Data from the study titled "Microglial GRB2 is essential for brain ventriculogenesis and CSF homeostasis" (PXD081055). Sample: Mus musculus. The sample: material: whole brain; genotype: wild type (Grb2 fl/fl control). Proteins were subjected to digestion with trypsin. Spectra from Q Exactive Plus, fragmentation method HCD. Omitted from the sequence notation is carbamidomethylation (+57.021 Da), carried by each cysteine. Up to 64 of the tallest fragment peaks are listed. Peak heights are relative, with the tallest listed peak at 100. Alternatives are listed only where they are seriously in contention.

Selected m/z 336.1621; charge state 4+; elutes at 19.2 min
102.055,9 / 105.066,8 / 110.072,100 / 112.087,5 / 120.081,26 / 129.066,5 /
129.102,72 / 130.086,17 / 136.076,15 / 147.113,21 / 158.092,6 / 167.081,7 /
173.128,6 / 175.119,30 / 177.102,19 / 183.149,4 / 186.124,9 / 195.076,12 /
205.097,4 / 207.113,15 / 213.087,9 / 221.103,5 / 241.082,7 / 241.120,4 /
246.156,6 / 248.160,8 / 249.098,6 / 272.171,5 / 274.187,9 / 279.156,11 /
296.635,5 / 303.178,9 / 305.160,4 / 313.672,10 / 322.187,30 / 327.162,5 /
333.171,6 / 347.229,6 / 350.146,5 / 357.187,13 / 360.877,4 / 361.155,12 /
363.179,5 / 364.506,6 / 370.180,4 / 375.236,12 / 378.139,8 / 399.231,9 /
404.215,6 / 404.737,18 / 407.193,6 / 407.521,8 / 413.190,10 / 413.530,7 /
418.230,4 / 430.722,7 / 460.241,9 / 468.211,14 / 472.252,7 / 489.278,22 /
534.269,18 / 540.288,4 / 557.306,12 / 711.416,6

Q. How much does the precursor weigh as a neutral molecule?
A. From (m/z − 1.00728) × 4 we get 1340.619 Da.

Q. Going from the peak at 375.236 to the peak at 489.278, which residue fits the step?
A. The gap is 114.042, which matches asparagine (N), residue mass 114.043.

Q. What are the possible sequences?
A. SQEHFSHNTVR
Match probability: 99%

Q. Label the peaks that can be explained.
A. 102.06 -> immonium E; 110.07 -> immonium H; 112.09 -> immonium R-NH3; 120.08 -> immonium F; 158.09 -> y1-NH3; 175.12 -> y1; 274.19 -> y2; 305.16 -> y5-NH3^2+; 313.67 -> y5^2+; 333.17 -> y8^3+; 357.19 -> y6^2+; 375.24 -> y3; 430.72 -> y7^2+; 472.25 -> y4-NH3; 489.28 -> y4

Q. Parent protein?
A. Serine/threonine-protein phosphatase 2B catalytic subunit beta isoform (Ppp3cb, P48453), residues 253 to 263.

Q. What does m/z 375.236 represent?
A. m/z 375.236 is identified as y3, representing the last 3 residues (TVR), charge 1+.

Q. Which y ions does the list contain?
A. y1, y2, y3, y4, y5, y6, y7 and y8.